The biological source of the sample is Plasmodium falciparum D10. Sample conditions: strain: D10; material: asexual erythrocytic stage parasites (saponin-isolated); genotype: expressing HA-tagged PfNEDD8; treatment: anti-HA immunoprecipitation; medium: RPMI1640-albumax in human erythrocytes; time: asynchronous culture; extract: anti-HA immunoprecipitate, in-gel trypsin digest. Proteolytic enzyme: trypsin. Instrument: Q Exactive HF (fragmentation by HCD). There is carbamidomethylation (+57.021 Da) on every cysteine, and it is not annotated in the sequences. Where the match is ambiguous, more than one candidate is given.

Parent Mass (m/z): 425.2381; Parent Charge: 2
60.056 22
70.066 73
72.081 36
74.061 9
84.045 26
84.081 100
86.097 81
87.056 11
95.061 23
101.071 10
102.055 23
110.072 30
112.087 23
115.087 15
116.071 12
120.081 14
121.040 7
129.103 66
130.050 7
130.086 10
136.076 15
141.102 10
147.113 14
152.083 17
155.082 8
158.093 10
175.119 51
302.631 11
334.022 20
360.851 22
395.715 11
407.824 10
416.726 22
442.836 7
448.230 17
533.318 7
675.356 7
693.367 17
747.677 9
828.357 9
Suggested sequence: RSGFINR (85%)
Mods: none | Intensity explained: 29% | Bonds covered: 3 of 6 | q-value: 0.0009 | Order not fixed by the main ion series: S2-F4, I5-N6
Peak annotations: 86.097 imm(L/I); 87.056 imm(N); 112.087 imm(R-NH3); 120.081 imm(F); 158.093 y1-NH3; 175.119 y1; 416.726 precursor-NH3++; 448.230 b4; 675.356 b6; 693.367 y6